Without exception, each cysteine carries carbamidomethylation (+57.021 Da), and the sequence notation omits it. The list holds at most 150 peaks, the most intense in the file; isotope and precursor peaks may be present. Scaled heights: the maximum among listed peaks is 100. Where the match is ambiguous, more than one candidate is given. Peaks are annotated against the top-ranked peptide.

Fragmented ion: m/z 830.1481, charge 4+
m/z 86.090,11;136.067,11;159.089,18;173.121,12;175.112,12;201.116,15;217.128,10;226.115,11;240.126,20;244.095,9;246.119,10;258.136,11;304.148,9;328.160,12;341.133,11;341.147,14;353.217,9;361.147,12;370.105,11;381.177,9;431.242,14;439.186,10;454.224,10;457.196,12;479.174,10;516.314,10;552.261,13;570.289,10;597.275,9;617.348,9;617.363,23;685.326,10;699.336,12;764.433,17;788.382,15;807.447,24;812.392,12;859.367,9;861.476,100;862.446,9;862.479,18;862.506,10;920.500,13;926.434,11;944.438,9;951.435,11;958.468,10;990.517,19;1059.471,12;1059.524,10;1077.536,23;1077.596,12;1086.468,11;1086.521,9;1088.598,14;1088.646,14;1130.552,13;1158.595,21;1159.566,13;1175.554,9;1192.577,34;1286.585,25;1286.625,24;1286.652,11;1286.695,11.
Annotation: 516.31 = y4, 617.36 = y5 +T, 764.43 = y6 +F, 861.48 = y7 +P, 431.24 = y7^2, 990.52 = y8 +E, 1077.54 = y9 +S, 1192.58 = y10 +D, 361.15 = b3 +TVC, 1059.47 = b9, 1286.63 = b11 +VQ, 1059.52 = y9-H2O, 1175.55 = y10-NH3, 926.43 = b8-H2O, 353.22 = internal PAAL, 159.09 = imm(W), 862.48 = y7 13C
Sequence: TVCIYGHLDVQPAALEDGWDSEPFTLVER, good
Molecular formula: C148H221N37O48S
Monoisotopic mass: 3316.5710 Da
Error: -2.3 ppm
Source protein: Cytosolic non-specific dipeptidase (CNDP2, Q96KP4)
Position in protein: 93-121
Stretches of unproven order: T1-C3, I4-D9, V10-Q11, P12-W19, L26-R29

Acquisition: Derived from Homo sapiens. Recorded for this sample: strain: 201B7 induced pluripotent stem cell line (passage 32); material: cell lysate tryptic digest. The proteins underwent trypsin digestion. Which instrument? TripleTOF 5600.